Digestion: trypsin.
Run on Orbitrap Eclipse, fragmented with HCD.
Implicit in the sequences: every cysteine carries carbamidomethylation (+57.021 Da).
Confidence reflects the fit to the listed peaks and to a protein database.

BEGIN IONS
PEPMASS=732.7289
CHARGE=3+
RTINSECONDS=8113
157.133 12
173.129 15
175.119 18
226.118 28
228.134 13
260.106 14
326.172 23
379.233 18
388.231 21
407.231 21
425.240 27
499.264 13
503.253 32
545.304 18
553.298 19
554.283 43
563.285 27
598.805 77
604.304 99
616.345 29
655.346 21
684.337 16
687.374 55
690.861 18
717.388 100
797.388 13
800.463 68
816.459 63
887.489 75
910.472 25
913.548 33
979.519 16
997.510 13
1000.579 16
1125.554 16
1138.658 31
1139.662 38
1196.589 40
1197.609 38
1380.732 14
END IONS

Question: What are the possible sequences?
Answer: AAELFHQLSQALAVLTDAAAR
Match confidence: very high

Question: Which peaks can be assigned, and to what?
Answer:
717.388  y7
604.304  y6
598.805  b11++
887.489  y9
816.459  y8
554.283  b10-H2O++
1196.589  b11
503.253  y5
563.285  b10++
910.472  b8
326.172  b6-H2O++
655.346  b12++
388.231  y4
175.119  y1
690.861  b13++
1125.554  b10
1000.579  y10
1380.732  b13
797.388  b7
499.264  b9++
997.510  b9

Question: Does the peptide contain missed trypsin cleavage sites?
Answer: No, none.

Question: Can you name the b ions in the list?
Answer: b7, b8, b9, b10, b11, b12 and b13.

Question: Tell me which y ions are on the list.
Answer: y1, y4, y5, y6, y7, y8, y9 and y10.